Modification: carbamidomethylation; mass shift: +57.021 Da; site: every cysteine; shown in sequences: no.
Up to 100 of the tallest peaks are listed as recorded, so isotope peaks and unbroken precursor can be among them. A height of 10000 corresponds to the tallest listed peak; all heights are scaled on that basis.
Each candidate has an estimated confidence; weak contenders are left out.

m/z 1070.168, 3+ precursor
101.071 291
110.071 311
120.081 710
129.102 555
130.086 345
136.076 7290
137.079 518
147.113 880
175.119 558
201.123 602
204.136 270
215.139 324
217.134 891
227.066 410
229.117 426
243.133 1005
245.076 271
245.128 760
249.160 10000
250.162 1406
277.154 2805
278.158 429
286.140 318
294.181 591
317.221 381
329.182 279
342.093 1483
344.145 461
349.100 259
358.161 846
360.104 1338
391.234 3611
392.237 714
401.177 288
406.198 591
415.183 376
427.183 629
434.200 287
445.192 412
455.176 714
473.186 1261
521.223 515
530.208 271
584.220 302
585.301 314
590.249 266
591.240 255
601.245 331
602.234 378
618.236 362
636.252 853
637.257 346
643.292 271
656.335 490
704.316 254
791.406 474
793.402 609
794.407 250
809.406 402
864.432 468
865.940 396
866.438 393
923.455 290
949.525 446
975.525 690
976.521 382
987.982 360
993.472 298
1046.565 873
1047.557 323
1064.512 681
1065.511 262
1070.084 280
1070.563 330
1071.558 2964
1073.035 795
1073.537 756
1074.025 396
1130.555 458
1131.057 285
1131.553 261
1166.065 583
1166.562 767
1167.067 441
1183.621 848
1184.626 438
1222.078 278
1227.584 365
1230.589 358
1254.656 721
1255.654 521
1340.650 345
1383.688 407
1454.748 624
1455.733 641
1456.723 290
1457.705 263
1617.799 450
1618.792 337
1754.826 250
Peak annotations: y(1)+ = 147.113, y(2)+ = 294.181, y(3)+ = 391.234, y(6)+ = 791.406, y(8)+ = 975.525, y(9)+ = 1046.565, y(10)+ = 1183.621, y(11)+ = 1254.656, y(13)+ = 1454.748, y(14)+ = 1617.799, y(14)++ = 809.406, y(15)++ = 865.940, y(16)++ = 923.455, y(17)++ = 987.982, y(19)++ = 1073.035, y(20)++ = 1130.555, y(21)++ = 1166.065, y(22)++ = 1230.589, b(2)+ = 277.154, b(3)+ = 406.198, b(4)+ = 521.223, b(5)+ = 636.252, y(1)-H2O+ = 129.102, y(1)-NH3+ = 130.086, y(22)-NH3++ = 1222.078, b(5)-H2O+ = 618.236, a(2)+ = 249.160, internal DL-CO = 201.123, internal IE-CO = 215.139, internal PF-CO = 217.134, internal ED-H2O = 227.066, internal DL = 229.117, internal IE = 243.133, internal ED = 245.076, internal PF = 245.128, internal DGL = 286.140, internal EDD-H2O = 342.093, internal DDL = 344.145, internal IED = 358.161, internal EDD = 360.104, internal RED = 401.177, internal DGLE = 415.183, internal IEDD = 473.186, H immonium = 110.071, F immonium = 120.081, Y immonium = 136.076, Y immonium isotope = 137.079, a(2)+ isotope = 250.162, b(2)+ isotope = 278.158, y(3)+ isotope = 392.237, b(5)+ isotope = 637.257, y(15)++ isotope = 866.438, y(8)+ isotope = 976.521, y(19)++ isotope = 1073.537, y(20)++ isotope = 1131.057, y(20)++ 2nd isotope = 1131.553, y(21)++ isotope = 1166.562, y(21)++ 2nd isotope = 1167.067, y(10)+ isotope = 1184.626, y(11)+ isotope = 1255.654, y(14)+ isotope = 1618.792
Top candidate: YIEDDLEADGLEDLYAEAHAAIREDPFK
How sure: very strong, 99%
PTMs: none; Chemical formula: C142H210N34O51; Calculated mass: 3207.4884 Da; Explained intensity: 77%; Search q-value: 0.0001; Protein: Large ribosomal subunit protein uL18 (rpl-5, O59953); Protein positions: 229-256; Observed mass: 3207.482 Da; Residues whose order the peaks leave open: Y1-I2, G10-L11, A16-E17, A21-I22, R23-D25

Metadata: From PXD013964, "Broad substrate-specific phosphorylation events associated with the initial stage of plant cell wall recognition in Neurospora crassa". The sample under study is from Neurospora crassa. The study asks how Neurospora crassa changes protein phosphorylation in the first minutes after sensing plant cell wall-related sugars. Sucrose-grown wild-type mycelium was starved briefly, then shifted for 2 min to D-galacturonic acid plus L-rhamnose, D-glucose, D-xylose, cellobiose or glucomannodextrins, or kept for 1 h without carbon, with 4 biological replicates. Global proteome and IMAC-enriched phosphoproteome were measured label-free. For digestion, trypsin was used. Note that the instrument was Q Exactive.